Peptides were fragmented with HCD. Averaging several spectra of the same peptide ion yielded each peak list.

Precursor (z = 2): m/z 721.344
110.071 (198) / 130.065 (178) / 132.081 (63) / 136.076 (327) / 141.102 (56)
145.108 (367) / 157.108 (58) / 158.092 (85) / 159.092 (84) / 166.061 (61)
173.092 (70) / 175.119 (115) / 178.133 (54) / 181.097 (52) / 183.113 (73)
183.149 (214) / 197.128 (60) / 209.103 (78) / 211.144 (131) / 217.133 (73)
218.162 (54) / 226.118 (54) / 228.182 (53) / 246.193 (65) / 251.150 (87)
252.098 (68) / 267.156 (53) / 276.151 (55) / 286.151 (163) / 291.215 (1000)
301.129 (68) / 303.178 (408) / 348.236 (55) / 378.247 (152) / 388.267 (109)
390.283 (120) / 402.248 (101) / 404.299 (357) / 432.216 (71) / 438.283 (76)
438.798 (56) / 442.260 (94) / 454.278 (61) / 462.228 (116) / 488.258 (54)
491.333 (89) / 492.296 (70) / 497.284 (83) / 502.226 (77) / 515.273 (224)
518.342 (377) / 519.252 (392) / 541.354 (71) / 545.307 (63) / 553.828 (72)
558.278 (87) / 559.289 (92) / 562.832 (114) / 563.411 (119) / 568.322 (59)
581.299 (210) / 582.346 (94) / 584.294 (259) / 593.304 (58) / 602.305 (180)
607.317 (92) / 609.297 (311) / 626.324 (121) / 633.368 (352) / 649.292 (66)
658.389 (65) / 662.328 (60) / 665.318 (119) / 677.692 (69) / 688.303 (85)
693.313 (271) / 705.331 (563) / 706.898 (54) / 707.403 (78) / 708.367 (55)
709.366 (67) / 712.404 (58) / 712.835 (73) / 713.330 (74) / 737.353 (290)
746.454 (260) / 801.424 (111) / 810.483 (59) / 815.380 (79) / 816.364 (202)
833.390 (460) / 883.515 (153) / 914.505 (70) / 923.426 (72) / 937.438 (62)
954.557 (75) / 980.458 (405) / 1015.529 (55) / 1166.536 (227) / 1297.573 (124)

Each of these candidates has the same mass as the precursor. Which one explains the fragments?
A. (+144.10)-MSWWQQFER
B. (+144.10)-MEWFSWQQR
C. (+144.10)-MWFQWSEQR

Select C ((+144.10)-MWFQWSEQR). The matched b and y ions number 3 for A, 5 for B and 13 for C.

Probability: 99%
What each peak is: 145.108 cleaved tag, 157.108 y1-H2O, 158.092 y1-NH3, 159.092 immonium W, 175.119 y1, 276.151 b1, 286.151 y2-NH3, 303.178 y2, 432.216 y3, 462.228 b2, 502.226 y4-NH3, 519.252 y4, 581.299 a3, 609.297 b3, 688.303 y5-NH3, 705.331 y5, 709.366 a4, 712.835 precursor-NH3^2+, 713.330 precursor-NH3^2+ 13C, 737.353 b4, 815.380 y6-H2O, 816.364 y6-NH3, 833.390 y6, 923.426 b5, 980.458 y7, 1166.536 y8